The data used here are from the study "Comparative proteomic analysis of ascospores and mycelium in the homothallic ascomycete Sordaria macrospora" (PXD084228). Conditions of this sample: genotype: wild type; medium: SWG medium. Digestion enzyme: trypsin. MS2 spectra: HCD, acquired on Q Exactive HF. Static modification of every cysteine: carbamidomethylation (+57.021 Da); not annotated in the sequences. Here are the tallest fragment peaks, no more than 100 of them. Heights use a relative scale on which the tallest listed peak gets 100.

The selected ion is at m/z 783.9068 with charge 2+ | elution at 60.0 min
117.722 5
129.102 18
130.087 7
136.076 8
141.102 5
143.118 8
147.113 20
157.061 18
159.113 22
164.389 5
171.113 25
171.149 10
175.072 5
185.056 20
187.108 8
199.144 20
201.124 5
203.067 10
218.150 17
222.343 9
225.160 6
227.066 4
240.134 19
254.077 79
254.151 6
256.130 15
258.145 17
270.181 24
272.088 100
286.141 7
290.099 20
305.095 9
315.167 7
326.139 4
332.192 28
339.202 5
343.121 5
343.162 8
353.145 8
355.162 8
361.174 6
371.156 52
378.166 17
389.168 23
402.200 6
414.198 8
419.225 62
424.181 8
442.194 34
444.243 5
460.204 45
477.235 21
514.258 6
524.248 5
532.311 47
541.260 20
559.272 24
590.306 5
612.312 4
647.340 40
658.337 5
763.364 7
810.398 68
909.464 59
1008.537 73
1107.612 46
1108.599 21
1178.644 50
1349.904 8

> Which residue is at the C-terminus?
Lysine (K)

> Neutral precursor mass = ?
Using (m/z − 1.00728) × 2, the mass is 1565.799 Da.

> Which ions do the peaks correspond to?
147.113 is y1, 218.150 is y2, 332.192 is y3, 419.225 is y4, 532.311 is y5, 647.340 is y6, 810.398 is y7, 909.464 is y8, 1008.537 is y9, 1107.612 is y10, 1178.644 is y11, 203.067 is b2, 290.099 is b3, 389.168 is b4, 460.204 is b5, 559.272 is b6, 658.337 is b7, 129.102 is y1-H2O, 130.087 is y1-NH3, 201.124 is y2-NH3, 315.167 is y3-NH3, 402.200 is y4-NH3, 185.056 is b2-H2O, 272.088 is b3-H2O, 371.156 is b4-H2O, 442.194 is b5-H2O, 541.260 is b6-H2O, 175.072 is a2, 361.174 is a4, 143.118 is int VA-CO, 159.113 is int SV-CO, 171.113 is int VA, 171.149 is int VV-CO, 187.108 is int SV, 199.144 is int VV, 240.134 is int SVA-H2O, 258.145 is int SVA, 270.181 is int VAV, 378.166 is int VYD, 477.235 is int VVYD, 136.076 is imm(Y)

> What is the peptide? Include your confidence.
1) DSSVAVVVYDISNAK, secure